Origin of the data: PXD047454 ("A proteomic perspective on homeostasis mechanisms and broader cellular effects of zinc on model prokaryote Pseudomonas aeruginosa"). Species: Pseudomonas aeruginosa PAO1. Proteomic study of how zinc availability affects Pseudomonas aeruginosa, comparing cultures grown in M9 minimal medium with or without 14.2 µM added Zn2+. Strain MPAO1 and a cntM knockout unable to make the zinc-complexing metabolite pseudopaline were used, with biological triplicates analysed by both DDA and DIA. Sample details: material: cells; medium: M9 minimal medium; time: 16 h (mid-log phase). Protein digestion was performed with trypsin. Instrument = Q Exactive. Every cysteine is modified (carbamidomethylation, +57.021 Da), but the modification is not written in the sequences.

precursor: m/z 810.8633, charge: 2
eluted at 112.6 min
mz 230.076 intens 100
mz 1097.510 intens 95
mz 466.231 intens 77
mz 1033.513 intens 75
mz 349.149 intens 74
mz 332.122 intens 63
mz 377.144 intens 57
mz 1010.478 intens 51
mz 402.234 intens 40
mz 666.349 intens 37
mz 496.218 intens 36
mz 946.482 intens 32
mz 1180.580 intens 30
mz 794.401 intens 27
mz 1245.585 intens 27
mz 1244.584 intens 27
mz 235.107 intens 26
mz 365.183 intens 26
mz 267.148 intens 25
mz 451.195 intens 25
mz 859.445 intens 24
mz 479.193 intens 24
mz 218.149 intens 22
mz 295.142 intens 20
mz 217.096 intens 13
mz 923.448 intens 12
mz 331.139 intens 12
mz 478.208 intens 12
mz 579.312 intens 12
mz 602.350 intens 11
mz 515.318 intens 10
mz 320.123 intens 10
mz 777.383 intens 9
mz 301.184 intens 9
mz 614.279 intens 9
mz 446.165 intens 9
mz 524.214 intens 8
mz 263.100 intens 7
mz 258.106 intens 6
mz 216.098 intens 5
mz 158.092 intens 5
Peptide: GGDFFSSEQSITM(ox)AK - 0.99
Modified residues: oxidation on M13; Formula: C69H105N17O26S; Error: -1.0 ppm; Intensity explained: 88%; Bonds covered: 11 of 14; Source protein: Isocitrate dehydrogenase [NADP] (idh, Q9I0L4); Observed mass: 1619.712 Da
Explained peaks:
b3+ 230.08
y10+ 1097.51
y4+ 466.23
y10-CH4SO+ 1033.51
a4+ 349.15
b4+ 377.14
y9+ 1010.48
y4-CH4SO+ 402.23
y6+ 666.35
a5+ 496.22
y9-CH4SO+ 946.48
y11-CH4SO+ 1180.58
y7+ 794.40
y11+ 13C 1245.59
y11+ 1244.58
internal FS 235.11
y3+ 365.18
internal FF-CO 267.15
y8-CH4SO+ 859.45
y2+ 218.15
internal FF 295.14
internal FS-H2O 217.10
y8+ 923.45
y5+ 579.31
y6-CH4SO+ 602.35
y5-CH4SO+ 515.32
internal GDF 320.12
y7-NH3+ 777.38
y3-CH4SO+ 301.18
y11-NH3++ 614.28
b5+ 524.21
internal DF 263.10
internal EQ 258.11
internal QS 216.10